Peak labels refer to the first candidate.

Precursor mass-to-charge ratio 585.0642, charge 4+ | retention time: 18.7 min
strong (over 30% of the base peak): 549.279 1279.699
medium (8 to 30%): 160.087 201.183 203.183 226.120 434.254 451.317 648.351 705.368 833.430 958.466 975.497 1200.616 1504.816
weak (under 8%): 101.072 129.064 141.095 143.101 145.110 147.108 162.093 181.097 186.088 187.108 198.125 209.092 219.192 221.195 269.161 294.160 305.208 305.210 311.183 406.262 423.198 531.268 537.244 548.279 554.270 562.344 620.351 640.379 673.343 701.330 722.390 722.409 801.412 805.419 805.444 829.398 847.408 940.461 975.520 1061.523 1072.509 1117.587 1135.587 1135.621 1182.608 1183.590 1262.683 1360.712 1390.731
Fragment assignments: 451.317 (y1+), 1279.699 (y8+), 1504.816 (y10+), 434.254 (b1+), 549.279 (b2+), 648.351 (b3+), 705.368 (b4+), 833.430 (b5+), 562.344 (y2-NH3+), 1262.683 (y8-NH3+), 1390.731 (y9-NH3+), 531.268 (b2-H2O+), 406.262 (a1+), 620.351 (a3+), 186.088 (internal-GQ), 198.125 (internal-QP-CO), 226.120 (internal-QP), 311.183 (internal-PGR), 554.270 (internal-PGREN), 701.330 (internal-PGRENF), 101.072 (imm(Q)), 305.210 (cleaved tag)
Candidate peptides:
- (itraq8)-EDVGQPQPGRENFQK(itraq8) (very high)
PTMs: an iTRAQ 8-plex tag on the N-terminus and an iTRAQ 8-plex tag on K15; Backbone bonds with an ion: 7 of 14; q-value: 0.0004; Source protein: Transgelin-2 (Tagln2, Q9WVA4); Protein positions: 40-54; Taxon: Mus musculus; Observed mass: 2336.228 Da

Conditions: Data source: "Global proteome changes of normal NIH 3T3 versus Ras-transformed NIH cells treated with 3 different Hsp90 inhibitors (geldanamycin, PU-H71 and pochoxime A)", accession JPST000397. The sample derives from Mus musculus. Cleavage enzyme: trypsin. The data come from TripleTOF 5600.